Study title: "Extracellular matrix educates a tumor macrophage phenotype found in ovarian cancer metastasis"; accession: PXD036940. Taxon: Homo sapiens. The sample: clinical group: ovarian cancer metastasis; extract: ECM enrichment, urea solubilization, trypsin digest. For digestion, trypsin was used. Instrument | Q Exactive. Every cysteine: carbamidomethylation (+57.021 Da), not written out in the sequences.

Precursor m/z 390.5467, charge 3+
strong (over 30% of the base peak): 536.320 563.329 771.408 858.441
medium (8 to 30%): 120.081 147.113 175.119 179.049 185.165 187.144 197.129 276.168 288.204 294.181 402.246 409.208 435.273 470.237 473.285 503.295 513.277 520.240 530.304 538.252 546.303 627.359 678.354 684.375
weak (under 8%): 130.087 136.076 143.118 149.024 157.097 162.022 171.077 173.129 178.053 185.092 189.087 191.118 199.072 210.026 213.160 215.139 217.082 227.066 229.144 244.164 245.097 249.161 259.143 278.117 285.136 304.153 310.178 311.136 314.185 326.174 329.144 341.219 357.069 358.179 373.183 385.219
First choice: TLPSSGPQNLR (99%)
Modifications: none | Chemical formula: C49H84N16O17 | Calculated mass: 1168.6200 Da | Precursor mass error: -1.5 ppm | Matched intensity: 46% | Bond coverage: 9 of 10 | Protein: Collagen alpha-1(XIV) chain (COL14A1, Q05707) | Observed mass: 1168.618 Da | Order not shown by the fragments: T1-L2
Annotation: 157.097 PS-CO internal | 175.119 y(1) | 185.092 PS internal | 187.144 a(2) | 197.129 b(2)-H2O | 215.139 b(2) | 288.204 y(2) | 294.181 b(3)-H2O | 314.185 y(5)++ | 329.144 PSSG internal | 385.219 y(3)-NH3 | 402.246 y(3) | 513.277 y(4)-NH3 | 530.304 y(4) | 627.359 y(5) | 684.375 y(6) | 771.408 y(7) | 858.441 y(8)